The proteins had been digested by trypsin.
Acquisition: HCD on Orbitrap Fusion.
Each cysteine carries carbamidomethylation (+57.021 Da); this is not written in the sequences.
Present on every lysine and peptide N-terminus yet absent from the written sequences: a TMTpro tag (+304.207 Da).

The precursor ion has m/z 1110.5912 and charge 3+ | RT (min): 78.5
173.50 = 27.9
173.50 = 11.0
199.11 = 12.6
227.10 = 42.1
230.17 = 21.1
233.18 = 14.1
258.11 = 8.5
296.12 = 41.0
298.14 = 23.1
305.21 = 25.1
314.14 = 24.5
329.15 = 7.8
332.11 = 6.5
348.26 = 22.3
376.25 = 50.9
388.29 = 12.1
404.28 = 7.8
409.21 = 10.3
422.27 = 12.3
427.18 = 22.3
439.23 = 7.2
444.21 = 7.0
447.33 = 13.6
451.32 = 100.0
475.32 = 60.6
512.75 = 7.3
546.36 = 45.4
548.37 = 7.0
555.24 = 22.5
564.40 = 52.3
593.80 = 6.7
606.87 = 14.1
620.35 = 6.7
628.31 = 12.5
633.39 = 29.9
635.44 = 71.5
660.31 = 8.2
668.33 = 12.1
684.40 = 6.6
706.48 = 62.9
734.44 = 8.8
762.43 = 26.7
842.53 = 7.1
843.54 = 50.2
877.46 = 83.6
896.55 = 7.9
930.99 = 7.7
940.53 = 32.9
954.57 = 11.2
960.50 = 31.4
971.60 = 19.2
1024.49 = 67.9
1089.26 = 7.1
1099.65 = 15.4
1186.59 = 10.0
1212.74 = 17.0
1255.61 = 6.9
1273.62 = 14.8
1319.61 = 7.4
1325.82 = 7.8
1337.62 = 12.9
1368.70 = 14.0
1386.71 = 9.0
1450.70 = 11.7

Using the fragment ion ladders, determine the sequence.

Precursor (3+) at m/z 1110.5912: neutral mass 3328.752 Da.

y series from the C-terminal end, starting value H2O + H+ (19.018):
y1 451.32: +432.30 = K(+304.21)
y2 564.40: +113.08 = L/I
y3 635.44: +71.04 = A
y4 706.48: +71.04 = A
y5 843.54: +137.06 = H
y6 971.60: +128.06 = Q
y7 1099.65: +128.05 = Q
y8 1212.74: +113.09 = L/I
y9 1325.82: +113.08 = L/I
MH+ exceeds the last y ion by 2003.94, corresponding to a gap that this step does not resolve

b ladder, starting at 1.007 for a proton, read from the N-terminus:
b1 376.25: +375.24 = A with the terminal +304.21
b2 475.32: +99.07 = V
b3 546.36: +71.04 = A
b4 633.39: +87.03 = S
b5 762.43: +129.04 = E
b6 877.46: +115.03 = D
b7 1024.49: +147.03 = M(+15.99)
b 1337.62: +313.13 = a gap that this step does not resolve
b 1450.70: +113.08 = L/I

Joining the ladders at b 1450.70 and y 1325.82: 554.25 = a gap that this step does not resolve

Result: AVASEDM(+15.99)(313.13 Da)L(554.25 Da)LLQQHAALK, incomplete where a mass is shown. Each L may be isoleucine.

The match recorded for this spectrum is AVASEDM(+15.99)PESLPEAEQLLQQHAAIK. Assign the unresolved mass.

- PES: calculated 313.127, observed 313.13
- PEAEQ: calculated 554.234, observed 554.25
Calculated mass 3328.747 Da; observed 3328.752 Da.

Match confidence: 99%
Ion assignments: 199.11 internal-PE-28 | 227.10 internal-PE | 258.11 internal-EQ | 296.12 internal-PES-18 | 298.14 internal-PEA | 305.21 intact tag | 314.14 internal-PES | 329.15 internal-AEQ | 332.11 internal-SED | 348.26 a1 | 376.25 b1 | 422.27 y5^2 | 427.18 internal-PEAE | 447.33 a2 | 451.32 y1 | 475.32 b2 | 546.36 b3 | 555.24 internal-PEAEQ | 564.40 y2 | 606.87 y8^2 | 633.39 b4 | 635.44 y3 | 668.33 internal-PEAEQL | 706.48 y4 | 734.44 a5 | 762.43 b5 | 843.54 y5 | 877.46 b6 | 940.53 y14^2 | 954.57 y6-17 | 960.50 b7-64 | 971.60 y6 | 1024.49 b7 | 1089.26 precursor-64^3 | 1099.65 y7 | 1186.59 b9-64 | 1212.74 y8 | 1273.62 b10-64 | 1319.61 b10-18 | 1325.82 y9 | 1337.62 b10 | 1386.71 b11-64 | 1450.70 b11